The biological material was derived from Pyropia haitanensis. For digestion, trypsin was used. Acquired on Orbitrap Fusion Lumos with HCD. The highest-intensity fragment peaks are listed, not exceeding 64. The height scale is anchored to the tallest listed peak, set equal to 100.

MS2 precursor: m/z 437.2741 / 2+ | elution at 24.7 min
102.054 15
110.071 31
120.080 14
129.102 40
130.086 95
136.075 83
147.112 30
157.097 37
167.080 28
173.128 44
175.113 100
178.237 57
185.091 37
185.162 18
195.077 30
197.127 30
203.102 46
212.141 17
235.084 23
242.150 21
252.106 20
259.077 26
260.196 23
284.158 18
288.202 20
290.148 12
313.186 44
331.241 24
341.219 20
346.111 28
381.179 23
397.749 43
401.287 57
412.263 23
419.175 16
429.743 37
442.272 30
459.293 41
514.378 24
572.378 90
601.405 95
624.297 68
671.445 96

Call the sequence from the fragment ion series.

The precursor sits at m/z 437.2741 with charge 2+, so the neutral mass is 872.534 Da.

The y-ion series, read from the C-terminus, with a start of 19.018 (water plus a proton):
y1 147.112: +128.094 = K
y2 260.196: +113.084 = L/I
y4 459.293: +199.097 = a gap consistent with A + Q
y5 572.378: +113.085 = L/I
y6 671.445: +99.067 = V
Whole peptide (MH+) minus the last y ion: 202.10 = a gap consistent with A + M, or C + V, or T + T

That gives <202.10>VL<199.097>LK; these steps do not settle the rest. Read L as L or I.

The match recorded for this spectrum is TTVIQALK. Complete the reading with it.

202.10 = TT (calculated 202.095)
199.097 = QA (calculated 199.096)
The whole peptide comes to 872.533 Da, against 872.534 measured.

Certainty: 0.99
Peak annotations: [(671.445, "y6"), (130.086, "y1-17"), (572.378, "y5"), (203.102, "b2"), (313.186, "internal IQA"), (459.293, "y4"), (129.102, "y1-18"), (185.091, "b2-18"), (442.272, "y4-17"), (147.112, "y1"), (260.196, "y2"), (341.219, "internal VIQ"), (284.158, "b3-18")]